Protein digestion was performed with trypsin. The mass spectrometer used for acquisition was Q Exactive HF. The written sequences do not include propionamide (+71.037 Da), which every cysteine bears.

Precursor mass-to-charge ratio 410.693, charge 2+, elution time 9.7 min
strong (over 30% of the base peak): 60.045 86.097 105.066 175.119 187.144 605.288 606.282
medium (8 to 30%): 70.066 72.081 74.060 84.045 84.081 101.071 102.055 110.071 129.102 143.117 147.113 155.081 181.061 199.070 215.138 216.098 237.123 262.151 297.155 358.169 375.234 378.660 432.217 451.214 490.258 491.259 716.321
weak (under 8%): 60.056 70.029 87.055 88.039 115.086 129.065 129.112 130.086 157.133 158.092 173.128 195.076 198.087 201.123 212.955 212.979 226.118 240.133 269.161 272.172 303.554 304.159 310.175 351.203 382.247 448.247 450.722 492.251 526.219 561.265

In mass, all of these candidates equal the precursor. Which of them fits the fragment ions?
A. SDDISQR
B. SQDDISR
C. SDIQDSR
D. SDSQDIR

B

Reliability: almost certain, 99%
Annotation:
  86.097 immonium L/I
  60.045 a1
  605.288 y5
  175.119 y1
  216.098 b2
  84.045 immonium Q-17
  375.234 y3
  101.071 immonium Q
  262.151 y2
  490.258 y4
  716.321 y6-17
  199.070 b2-17
  237.123 y4-17(2+)
  358.169 y6-18(2+)
  198.087 b2-18
  158.092 y1-17
  88.039 immonium D
  129.112 immonium R